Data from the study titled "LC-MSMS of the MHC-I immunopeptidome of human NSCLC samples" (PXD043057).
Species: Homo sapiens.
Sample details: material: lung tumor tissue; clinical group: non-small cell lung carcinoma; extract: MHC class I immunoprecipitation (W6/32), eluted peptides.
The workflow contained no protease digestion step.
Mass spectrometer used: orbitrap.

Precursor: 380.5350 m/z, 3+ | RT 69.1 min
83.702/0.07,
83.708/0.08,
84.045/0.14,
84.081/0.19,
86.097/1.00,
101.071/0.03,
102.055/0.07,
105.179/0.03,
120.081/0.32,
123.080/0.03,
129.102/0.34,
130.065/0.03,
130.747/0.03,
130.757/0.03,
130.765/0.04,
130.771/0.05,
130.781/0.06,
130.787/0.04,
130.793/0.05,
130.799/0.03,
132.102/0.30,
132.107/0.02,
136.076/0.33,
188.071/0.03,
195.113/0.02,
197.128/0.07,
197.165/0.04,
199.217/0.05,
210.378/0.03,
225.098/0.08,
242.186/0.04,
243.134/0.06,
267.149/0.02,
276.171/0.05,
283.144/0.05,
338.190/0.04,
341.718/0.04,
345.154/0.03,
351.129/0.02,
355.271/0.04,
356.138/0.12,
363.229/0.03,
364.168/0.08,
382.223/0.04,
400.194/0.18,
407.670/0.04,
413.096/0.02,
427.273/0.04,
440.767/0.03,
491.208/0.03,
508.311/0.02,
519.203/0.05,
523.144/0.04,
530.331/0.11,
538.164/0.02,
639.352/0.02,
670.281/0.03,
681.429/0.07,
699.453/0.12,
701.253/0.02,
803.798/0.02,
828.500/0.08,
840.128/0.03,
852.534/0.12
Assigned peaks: y1 (132.102); y4 (508.311); b2 (225.098); b3 (356.138); b4 (519.203); a4 (491.208); int. FK (276.171); imm(K-NH3) (84.081); imm(L/I) (86.097); imm(F) (120.081); imm(Y) (136.076)
Top candidate: SHMYIFKTL
Match probability: 0.90
Intensity explained: 47%
Cleavages seen: 5 of 8
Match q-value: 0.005
Precursor neutral mass: 1138.583 Da